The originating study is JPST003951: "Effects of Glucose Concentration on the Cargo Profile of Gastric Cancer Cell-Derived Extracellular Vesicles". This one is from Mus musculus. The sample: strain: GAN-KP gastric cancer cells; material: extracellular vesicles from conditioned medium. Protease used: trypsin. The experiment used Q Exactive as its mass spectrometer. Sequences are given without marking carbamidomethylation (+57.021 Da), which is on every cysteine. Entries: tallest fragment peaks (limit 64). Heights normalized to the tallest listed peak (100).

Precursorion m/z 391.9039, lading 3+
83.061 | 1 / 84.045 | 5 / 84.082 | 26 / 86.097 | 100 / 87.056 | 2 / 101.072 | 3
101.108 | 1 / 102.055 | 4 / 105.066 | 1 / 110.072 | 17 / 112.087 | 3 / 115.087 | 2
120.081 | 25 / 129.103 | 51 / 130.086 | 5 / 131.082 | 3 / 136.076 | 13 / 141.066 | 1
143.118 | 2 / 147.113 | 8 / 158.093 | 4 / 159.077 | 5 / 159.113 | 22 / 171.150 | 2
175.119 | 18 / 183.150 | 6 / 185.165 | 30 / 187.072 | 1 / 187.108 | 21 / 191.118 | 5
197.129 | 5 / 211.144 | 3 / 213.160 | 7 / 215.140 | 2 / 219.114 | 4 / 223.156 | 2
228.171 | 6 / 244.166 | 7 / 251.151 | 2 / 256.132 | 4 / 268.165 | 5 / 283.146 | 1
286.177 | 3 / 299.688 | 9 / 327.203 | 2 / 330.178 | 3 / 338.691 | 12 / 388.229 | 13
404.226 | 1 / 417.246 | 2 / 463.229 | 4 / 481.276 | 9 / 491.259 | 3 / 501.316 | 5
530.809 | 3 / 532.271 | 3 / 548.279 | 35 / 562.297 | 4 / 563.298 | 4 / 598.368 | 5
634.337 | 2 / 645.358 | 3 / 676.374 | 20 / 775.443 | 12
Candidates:
1) IVSVVKGSSAAR (99%)
Modified residues: none
Theoretical neutral mass: 1172.6877 Da
Mass error: +1.8 ppm
Bonds covered: 8 of 11
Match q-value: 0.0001
Observed mass: 1172.690 Da
Order not shown by the fragments: S3-V4, S9-A11
Peak labels: imm K-NH3 at 84.082 | imm L/I at 86.097 | imm K at 101.108 | imm R-NH3 at 112.087 | int. SA-CO at 131.082 | int. SA-H2O at 141.066 | y1-NH3+ at 158.093 | int. SA at 159.077 | int. VS-CO at 159.113 | y1+ at 175.119 | a2+ at 185.165 | int. VS at 187.108 | b2+ at 213.160 | int. VK at 228.171 | int. VSV-H2O at 268.165 | int. VSV at 286.177 | y7-NH3++ at 330.178 | y7++ at 338.691 | y8++ at 388.229 | y4+ at 404.226 | y10++ at 481.276 | y5+ at 491.259 | y11++ at 530.809 | y6+ at 548.279 | y7+ at 676.374 | y8+ at 775.443